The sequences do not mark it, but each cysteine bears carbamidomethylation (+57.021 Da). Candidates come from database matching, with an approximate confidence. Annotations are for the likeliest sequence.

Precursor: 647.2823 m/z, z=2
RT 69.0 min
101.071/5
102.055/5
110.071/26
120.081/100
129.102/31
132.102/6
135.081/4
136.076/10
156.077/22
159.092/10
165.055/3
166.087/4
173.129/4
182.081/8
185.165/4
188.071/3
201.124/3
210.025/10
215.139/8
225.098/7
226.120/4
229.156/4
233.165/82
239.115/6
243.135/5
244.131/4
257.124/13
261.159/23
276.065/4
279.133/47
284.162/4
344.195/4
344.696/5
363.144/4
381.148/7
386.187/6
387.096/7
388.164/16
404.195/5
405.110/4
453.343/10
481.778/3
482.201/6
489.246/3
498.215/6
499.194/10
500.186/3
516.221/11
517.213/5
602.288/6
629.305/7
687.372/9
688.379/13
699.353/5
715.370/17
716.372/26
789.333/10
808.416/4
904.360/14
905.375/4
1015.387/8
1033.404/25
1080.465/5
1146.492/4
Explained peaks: 156.077 is y1 +H; 257.124 is y2 +T; 388.164 is y3 +M; 516.221 is y4 +Q; 629.305 is y5 +I; 789.333 is y6 +C; 904.360 is y7 +D; 1033.404 is y8 +E; 517.213 is y8++; 1146.492 is y9 +L; 261.159 is b2 +FL; 239.115 is y2-H2O; 498.215 is y4-H2O; 499.194 is y4-NH3; 1015.387 is y8-H2O; 233.165 is a2; 215.139 is int. LE-CO; 243.135 is int. LE; 276.065 is int. DC; 387.096 is int. EDC-H2O; 405.110 is int. EDC; 101.071 is immonium Q; 102.055 is immonium E; 110.071 is immonium H; 120.081 is immonium F
Interpretation: FLEDCIQMTH (prob. 0.99)
Chemical formula: C55H84N14O18S2; Calculated mass: 1292.5529 Da; Error: -2.2 ppm; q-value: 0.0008; Source protein: ATP-dependent RNA helicase A (DHX9, Q08211); Location: 574-583; Cleavage: one end was not made by the enzyme; Order taken from the database: none

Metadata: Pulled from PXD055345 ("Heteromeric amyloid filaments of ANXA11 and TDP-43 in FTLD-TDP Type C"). The sample was obtained from Homo sapiens. Conditions of this sample: material: prefrontal cortex, sarkosyl-insoluble filament extract; clinical group: FTLD-TDP type C; extract: sarkosyl-insoluble, chymotrypsin digest; fraction: 4. The proteins were cleaved with chymotrypsin. Instrument: Q Exactive Plus (fragmentation by HCD).